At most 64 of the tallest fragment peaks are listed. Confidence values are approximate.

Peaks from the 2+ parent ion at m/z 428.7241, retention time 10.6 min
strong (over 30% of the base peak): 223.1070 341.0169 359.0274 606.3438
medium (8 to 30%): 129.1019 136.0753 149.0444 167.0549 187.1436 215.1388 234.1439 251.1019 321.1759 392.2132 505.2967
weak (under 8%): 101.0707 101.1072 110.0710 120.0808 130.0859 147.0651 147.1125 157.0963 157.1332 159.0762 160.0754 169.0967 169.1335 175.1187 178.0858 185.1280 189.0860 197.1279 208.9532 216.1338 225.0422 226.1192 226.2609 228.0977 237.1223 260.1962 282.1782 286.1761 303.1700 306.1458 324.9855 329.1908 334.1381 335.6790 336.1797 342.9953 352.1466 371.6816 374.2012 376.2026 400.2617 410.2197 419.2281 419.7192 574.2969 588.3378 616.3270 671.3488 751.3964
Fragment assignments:
101.1072  imm(K)
129.1019  y1-H2O
130.0859  y1-NH3
136.0753  imm(Y)
147.1125  y1
157.1332  LA-CO internal
159.0762  AS internal
185.1280  LA internal
187.1436  TL-CO internal
197.1279  TL-H2O internal
215.1388  TL internal
216.1338  y2-H2O
223.1070  a2
234.1439  y2
251.1019  b2
286.1761  TLA internal
321.1759  y3
334.1381  b3-H2O
352.1466  b3
374.2012  y4-H2O
376.2026  y7-H2O²⁺
392.2132  y4
419.7192  p-H2O²⁺
505.2967  y5
588.3378  y6-H2O
606.3438  y6
751.3964  y7-H2O
Plausible peptides: {"SYTLASSK": "99%"}
Modified residues: none
Precursor mass error: -0.2 ppm
Share of listed intensity explained: 61%
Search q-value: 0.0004
Measured neutral mass: 855.434 Da

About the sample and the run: Proteins were proteolysed with trypsin. The instrument was Orbitrap Exploris 480.